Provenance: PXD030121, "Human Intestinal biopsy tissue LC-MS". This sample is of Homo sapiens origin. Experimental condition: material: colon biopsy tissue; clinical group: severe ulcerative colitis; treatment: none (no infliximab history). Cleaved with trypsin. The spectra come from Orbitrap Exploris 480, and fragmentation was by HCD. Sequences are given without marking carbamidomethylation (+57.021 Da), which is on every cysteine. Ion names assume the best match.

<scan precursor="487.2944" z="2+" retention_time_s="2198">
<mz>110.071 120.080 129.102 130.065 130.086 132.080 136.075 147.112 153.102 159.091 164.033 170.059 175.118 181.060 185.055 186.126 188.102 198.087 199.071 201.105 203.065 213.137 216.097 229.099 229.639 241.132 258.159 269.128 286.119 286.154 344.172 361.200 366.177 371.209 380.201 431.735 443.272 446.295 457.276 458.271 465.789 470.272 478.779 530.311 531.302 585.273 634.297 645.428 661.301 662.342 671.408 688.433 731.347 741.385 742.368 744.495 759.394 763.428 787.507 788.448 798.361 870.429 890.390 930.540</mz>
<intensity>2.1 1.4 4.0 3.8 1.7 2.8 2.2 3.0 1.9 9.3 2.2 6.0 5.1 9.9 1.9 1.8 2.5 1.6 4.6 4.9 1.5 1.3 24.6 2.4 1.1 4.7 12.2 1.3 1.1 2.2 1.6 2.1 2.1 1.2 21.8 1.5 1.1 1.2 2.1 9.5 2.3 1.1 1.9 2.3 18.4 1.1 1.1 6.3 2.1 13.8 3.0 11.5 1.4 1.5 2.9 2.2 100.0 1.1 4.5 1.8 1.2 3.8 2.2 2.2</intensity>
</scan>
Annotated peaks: y1 (147.112) | y4 (446.295) | y6 (688.433) | y7 (787.507) | b2 (286.154) | y1-H2O (129.102) | y1-NH3 (130.086) | y6-NH3 (671.408) | a2 (258.159) | prec-NH3++ (478.779) | immonium W (159.091)
Ranked matches: {"WVAK(carb)SLVK": "uncertain"}